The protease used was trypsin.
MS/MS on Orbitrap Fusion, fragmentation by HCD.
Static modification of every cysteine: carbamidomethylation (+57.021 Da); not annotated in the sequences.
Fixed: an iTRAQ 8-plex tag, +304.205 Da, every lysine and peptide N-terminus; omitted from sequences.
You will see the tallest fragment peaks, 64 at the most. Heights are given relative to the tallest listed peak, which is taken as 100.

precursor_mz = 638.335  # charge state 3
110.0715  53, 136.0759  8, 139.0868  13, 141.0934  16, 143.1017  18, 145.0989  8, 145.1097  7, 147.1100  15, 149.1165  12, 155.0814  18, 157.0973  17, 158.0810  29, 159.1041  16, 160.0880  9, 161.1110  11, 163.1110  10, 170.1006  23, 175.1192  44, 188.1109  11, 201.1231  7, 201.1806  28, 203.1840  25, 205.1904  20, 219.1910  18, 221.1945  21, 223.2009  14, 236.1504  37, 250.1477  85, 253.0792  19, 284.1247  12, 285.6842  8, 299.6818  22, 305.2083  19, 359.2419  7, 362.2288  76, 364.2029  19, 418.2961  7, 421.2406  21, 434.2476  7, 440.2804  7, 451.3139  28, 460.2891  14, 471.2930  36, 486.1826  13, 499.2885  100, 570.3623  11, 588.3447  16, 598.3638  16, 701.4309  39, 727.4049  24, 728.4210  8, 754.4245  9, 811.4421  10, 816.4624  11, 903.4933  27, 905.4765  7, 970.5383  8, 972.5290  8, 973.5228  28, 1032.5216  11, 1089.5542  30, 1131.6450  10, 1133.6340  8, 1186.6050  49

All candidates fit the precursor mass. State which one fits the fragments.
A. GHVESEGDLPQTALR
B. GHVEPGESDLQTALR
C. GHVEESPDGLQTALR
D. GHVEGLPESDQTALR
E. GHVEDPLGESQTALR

Pick B, GHVEPGESDLQTALR.

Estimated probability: 99%
Marked peaks:
  175.12 y1 +R
  359.24 y3 +AL
  460.29 y4 +T
  588.34 y5 +Q
  701.43 y6 +L
  816.46 y7 +D
  903.49 y8 +S
  1032.52 y9 +E
  1089.55 y10 +G
  1186.61 y11 +P
  362.23 b1 +G
  499.29 b2 +H
  250.15 b2^2
  598.36 b3 +V
  299.68 b3^2
  727.40 b4 +E
  364.20 b4^2
  471.29 a2
  570.36 a3
  155.08 internal PG
  284.12 internal EPG
  486.18 internal PGESD
  110.07 Imm-H